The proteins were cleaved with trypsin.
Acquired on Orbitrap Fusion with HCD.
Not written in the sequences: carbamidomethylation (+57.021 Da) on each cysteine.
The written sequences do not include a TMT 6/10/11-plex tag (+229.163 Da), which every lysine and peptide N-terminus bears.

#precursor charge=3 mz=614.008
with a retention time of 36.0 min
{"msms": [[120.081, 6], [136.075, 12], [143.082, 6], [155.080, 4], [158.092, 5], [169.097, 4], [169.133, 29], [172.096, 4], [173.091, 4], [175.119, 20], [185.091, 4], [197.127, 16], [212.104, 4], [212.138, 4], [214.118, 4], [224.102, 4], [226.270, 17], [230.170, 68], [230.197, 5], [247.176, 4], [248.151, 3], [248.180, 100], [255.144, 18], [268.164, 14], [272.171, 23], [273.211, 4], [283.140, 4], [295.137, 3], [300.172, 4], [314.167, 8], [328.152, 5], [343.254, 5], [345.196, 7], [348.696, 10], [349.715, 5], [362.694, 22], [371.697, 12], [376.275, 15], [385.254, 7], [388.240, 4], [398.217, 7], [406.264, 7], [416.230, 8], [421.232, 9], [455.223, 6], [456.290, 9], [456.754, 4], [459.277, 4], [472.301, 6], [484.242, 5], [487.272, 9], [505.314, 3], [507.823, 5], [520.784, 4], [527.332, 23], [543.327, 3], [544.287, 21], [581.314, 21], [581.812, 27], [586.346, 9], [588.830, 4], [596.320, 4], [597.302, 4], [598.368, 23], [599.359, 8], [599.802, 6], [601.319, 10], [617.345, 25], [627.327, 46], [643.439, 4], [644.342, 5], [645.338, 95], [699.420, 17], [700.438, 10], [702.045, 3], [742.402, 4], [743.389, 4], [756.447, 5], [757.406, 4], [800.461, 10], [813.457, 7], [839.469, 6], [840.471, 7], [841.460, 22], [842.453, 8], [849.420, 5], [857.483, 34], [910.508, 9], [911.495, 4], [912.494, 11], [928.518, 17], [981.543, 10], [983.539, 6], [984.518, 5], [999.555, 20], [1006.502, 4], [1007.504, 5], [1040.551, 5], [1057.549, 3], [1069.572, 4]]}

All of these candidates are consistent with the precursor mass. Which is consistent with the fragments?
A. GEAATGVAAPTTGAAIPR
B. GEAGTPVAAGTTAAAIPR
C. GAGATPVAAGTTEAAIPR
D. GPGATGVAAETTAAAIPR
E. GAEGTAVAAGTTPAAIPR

Answer: B, GEAGTPVAAGTTAAAIPR. Matches (b and y ions) = 7 for A, 20 for B, 7 for C, 10 for D and 8 for E.

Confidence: 0.99
Peak labels: b5 at 645.338, whole tag at 230.170, b5-H2O at 627.327, y9 at 857.483, int PV-CO at 169.133, a5 at 617.345, y6 at 598.368, y5 at 527.332, y2 at 272.171, b7 at 841.460, b4 at 544.287, y11 at 999.555, y1 at 175.119, y2-NH3 at 255.144, y10 at 928.518, y7 at 699.420, int PV at 197.127, int PVA at 268.164, b8 at 912.494, y11-H2O at 981.543, y8 at 800.461, y4 at 456.290, b3 at 487.272, y10-H2O at 910.508, b2 at 416.230, b2-H2O at 398.217, y3 at 385.254, y9-NH3 at 840.471, int AA at 143.082, y9-H2O at 839.469, b9 at 983.539, y1-NH3 at 158.092, b10 at 1040.551, b6 at 742.402, int TA-H2O at 155.080, int TA at 173.091, y10-NH3 at 911.495, int AAA at 214.118, a3 at 459.277, a2 at 388.240